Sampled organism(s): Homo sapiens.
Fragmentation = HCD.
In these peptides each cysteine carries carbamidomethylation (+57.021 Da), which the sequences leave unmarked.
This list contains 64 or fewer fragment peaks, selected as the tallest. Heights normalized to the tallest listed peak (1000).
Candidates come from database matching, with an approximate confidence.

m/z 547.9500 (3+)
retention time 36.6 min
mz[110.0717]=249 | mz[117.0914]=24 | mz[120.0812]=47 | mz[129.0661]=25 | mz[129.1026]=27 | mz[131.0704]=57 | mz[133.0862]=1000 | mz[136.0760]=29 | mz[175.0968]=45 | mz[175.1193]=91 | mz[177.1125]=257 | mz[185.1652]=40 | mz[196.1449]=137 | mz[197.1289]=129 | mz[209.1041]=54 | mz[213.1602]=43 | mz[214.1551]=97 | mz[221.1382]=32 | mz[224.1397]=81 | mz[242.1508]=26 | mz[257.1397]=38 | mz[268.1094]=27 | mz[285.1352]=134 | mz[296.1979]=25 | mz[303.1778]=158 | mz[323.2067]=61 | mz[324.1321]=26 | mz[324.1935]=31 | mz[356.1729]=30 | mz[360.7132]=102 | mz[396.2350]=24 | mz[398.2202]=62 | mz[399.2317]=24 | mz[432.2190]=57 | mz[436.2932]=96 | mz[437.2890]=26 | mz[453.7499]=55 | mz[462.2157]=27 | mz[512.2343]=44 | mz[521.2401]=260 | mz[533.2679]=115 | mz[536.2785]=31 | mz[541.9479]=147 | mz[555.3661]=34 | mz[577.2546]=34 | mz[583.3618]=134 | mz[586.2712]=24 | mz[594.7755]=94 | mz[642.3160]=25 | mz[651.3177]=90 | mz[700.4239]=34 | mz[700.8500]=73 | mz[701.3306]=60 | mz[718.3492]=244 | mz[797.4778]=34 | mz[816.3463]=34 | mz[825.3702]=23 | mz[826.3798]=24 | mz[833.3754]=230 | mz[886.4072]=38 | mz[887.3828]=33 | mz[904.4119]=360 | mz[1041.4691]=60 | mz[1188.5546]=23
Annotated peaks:
mz,ion
175.12,y1
303.18,y2
432.22,y3
533.27,y4
718.35,y6
833.38,y7
904.41,y8
1041.47,y9
521.24,y9++
594.78,y10++
651.32,y11++
700.85,y12++
242.15,b2
816.35,y7-NH3
886.41,y8-H2O
887.38,y8-NH3
512.23,y9-H2O++
642.32,y11-H2O++
224.14,b2-H2O
323.21,b3-H2O
324.19,b3-NH3
436.29,b4-H2O
583.36,b5-H2O
360.71,b6-H2O++
396.24,b7-H2O++
453.75,b8-H2O++
214.16,a2
541.95,precursor-H2O+++
185.17,int(LV-CO)
209.10,int(HA)
213.16,int(LV)
257.14,int(FH-CO)
285.14,int(FH)
324.13,int(HAD)
356.17,int(FHA)
398.22,int(LFH)
110.07,Imm-H
120.08,Imm-F
Possible sequences:
1. QLVLFHADGQTEQR (0.99)
Modifications: none
Chemical formula: C71H112N22O23
Matched intensity: 62%
Protein's organism: Homo sapiens
Precursor neutral mass: 1640.828 Da